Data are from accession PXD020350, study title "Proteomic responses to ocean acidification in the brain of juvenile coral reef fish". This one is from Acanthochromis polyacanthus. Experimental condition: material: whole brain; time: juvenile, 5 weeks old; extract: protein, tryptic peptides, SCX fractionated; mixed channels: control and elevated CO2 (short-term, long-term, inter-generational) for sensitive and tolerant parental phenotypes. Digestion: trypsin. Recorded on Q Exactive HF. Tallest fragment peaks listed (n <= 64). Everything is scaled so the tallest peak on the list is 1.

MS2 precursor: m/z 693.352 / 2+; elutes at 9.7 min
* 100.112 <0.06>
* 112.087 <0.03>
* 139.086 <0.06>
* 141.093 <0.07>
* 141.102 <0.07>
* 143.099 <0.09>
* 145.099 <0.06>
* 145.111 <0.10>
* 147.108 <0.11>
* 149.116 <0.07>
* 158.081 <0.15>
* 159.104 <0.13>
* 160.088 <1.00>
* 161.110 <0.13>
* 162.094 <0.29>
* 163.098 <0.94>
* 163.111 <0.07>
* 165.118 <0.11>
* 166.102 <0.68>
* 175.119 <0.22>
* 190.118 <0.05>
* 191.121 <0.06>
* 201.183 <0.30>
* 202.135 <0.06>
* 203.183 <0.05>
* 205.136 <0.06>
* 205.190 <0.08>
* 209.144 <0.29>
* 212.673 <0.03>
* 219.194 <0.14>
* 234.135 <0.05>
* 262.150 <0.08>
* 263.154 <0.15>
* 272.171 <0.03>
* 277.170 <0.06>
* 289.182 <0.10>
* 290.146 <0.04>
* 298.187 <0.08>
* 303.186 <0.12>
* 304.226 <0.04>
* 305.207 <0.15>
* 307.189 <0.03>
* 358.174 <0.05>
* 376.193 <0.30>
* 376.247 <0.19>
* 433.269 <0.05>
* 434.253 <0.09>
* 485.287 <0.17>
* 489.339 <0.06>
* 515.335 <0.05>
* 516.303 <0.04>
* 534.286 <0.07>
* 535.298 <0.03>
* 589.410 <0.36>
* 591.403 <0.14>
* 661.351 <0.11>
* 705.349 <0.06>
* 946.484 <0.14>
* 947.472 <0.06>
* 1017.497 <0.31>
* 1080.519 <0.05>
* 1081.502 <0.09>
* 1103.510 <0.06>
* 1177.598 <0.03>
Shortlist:
1. [iTRAQ8plex]-AGM[Oxidation]TTLDSNR	90%
PTMs: an iTRAQ 8-plex tag on the N-terminus and oxidation on M3
Formula: C48[13C]7H96N17[15N]O21S
Theoretical neutral mass: 1384.6923 Da
Matched intensity: 11%
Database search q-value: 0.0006
From protein: Fascin (A0A3Q1GQQ5)
Residues: 400-409
Organism: Acanthochromis polyacanthus
Order not shown by the fragments: M3-T4, T5-D7, S8-N9
Annotation: y1 at 175.119, y3 at 376.193, y6 at 705.349, b1 at 376.247, b2 at 433.269, b3-CH4SO at 516.303, p-CH4SO++ at 661.351, immonium R-NH3 at 112.087